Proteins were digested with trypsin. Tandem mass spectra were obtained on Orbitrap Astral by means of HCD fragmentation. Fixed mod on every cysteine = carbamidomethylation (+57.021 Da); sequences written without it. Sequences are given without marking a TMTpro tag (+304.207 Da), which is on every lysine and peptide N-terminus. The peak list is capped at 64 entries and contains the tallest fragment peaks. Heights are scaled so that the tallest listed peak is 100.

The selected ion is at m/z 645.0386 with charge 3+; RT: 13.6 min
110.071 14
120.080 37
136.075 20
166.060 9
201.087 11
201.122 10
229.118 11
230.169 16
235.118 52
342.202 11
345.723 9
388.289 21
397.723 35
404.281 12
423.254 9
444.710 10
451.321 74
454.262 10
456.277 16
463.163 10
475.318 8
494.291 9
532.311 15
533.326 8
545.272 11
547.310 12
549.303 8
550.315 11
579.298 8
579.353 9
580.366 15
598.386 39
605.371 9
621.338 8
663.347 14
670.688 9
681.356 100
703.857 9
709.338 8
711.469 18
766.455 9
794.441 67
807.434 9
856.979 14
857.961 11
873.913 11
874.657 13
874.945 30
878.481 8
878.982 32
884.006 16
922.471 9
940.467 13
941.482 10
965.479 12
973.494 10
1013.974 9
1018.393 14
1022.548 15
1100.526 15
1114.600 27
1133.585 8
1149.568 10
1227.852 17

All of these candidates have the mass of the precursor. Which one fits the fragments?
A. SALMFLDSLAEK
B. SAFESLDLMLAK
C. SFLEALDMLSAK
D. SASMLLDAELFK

Pick D, SASMLLDAELFK.

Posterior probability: 99%
Peak assignments:
m/z 451.321: y1+
m/z 598.386: y2+
m/z 711.469: y3+
m/z 456.277: y5++
m/z 550.315: b3+
m/z 681.356: b4+
m/z 794.441: b5+
m/z 1022.548: b7+
m/z 532.311: b3-H2O+
m/z 663.347: b4-H2O+
m/z 342.202: int(LLD)
m/z 120.080: immonium F